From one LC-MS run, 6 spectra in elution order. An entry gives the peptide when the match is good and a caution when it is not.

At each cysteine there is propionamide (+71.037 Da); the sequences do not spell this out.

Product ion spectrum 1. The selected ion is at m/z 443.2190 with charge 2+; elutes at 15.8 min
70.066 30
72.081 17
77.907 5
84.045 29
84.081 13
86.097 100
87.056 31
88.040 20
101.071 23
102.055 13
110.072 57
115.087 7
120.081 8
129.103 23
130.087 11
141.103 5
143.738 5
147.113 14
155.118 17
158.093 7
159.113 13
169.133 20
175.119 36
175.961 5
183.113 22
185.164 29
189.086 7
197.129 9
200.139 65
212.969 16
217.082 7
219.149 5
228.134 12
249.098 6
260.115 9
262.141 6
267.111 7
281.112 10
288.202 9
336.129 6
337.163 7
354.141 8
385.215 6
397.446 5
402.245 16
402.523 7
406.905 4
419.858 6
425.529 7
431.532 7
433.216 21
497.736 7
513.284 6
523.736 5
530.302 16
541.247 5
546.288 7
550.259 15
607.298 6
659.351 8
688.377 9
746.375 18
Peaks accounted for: no assignments
Sequences that fit: no peptide assigned

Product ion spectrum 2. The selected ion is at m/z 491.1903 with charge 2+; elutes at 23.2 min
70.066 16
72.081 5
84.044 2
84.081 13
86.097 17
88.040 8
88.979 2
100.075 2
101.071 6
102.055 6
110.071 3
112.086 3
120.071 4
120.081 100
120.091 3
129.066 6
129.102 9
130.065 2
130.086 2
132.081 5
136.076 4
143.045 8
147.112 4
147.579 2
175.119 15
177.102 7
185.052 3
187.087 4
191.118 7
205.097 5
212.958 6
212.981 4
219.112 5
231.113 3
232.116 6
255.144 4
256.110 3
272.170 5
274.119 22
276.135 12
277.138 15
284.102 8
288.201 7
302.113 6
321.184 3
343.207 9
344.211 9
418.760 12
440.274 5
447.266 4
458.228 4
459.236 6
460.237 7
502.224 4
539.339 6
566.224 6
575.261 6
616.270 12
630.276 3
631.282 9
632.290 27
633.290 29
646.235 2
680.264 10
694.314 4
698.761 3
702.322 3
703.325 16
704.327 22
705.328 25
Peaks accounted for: no assignments
Sequences that fit: not identified

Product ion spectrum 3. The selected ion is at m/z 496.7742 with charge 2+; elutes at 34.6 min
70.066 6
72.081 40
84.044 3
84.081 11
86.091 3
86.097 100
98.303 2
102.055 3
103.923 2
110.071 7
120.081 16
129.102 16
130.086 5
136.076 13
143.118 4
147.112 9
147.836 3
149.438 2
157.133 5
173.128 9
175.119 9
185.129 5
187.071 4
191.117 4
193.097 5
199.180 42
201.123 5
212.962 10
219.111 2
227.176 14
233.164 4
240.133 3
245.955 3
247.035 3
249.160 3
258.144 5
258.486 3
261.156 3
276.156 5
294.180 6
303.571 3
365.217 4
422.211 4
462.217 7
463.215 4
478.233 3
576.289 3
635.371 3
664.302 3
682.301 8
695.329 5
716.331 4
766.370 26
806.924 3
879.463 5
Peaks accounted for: no assignments
Sequences that fit: no confident match

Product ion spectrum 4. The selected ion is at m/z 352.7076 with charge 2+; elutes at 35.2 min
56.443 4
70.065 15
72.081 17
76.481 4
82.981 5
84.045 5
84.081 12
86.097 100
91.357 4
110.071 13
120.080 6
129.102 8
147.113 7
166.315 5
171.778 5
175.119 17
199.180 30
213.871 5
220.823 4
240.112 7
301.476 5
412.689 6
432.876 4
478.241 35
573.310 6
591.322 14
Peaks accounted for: no assignments
Sequences that fit: unidentified

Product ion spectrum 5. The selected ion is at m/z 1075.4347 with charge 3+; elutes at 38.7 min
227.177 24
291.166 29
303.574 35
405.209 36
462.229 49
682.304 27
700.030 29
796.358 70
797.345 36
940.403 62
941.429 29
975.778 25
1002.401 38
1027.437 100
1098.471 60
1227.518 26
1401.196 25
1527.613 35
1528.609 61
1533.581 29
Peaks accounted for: no assignments
Sequences that fit: unidentified

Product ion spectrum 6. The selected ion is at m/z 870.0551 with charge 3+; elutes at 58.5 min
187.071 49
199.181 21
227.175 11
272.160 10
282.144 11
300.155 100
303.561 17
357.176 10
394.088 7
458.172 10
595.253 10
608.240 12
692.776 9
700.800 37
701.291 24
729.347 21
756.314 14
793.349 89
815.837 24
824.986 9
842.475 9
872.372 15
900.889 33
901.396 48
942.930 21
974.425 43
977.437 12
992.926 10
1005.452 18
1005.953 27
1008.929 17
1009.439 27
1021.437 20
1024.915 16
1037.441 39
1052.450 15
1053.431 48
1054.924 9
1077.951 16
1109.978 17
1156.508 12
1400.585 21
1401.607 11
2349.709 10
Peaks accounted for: no assignments
Sequences that fit: unidentified

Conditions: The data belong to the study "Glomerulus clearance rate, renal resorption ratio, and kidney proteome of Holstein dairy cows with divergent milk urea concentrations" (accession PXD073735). The sample comes from Bos taurus. The digesting enzyme was trypsin. Which instrument? Q Exactive HF.